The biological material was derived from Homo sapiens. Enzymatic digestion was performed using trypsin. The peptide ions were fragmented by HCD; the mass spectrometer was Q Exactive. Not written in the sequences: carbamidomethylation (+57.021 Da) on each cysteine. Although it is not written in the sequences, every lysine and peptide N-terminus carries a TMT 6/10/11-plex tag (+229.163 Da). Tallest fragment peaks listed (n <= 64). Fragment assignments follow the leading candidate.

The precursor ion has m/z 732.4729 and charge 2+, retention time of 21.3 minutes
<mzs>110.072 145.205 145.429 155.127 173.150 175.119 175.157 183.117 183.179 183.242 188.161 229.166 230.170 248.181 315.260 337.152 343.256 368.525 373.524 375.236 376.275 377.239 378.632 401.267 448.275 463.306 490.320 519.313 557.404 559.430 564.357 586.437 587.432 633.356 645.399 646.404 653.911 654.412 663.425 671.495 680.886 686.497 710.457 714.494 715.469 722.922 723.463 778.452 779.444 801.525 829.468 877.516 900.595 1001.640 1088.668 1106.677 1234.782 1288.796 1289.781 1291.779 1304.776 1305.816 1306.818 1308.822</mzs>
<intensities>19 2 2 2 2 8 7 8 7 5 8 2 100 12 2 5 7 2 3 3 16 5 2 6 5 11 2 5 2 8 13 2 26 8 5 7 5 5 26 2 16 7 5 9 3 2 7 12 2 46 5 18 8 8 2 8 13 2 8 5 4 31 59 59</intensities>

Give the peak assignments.
230.170 [tag ion] | 376.275 [y1] | 463.306 [y2] | 559.430 [a1] | 564.357 [y3] | 587.432 [b1] | 646.404 [y4-NH3] | 663.425 [y4] | 686.497 [b2] | 723.463 [precursor-H2O++] | 778.452 [y5] | 801.525 [b3] | 877.516 [y6] | 900.595 [b4] | 1001.640 [b5] | 1088.668 [b6]

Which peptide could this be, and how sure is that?
  KVDVTSK (firm, 99%)

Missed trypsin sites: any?
Count: 1. Location: after K1.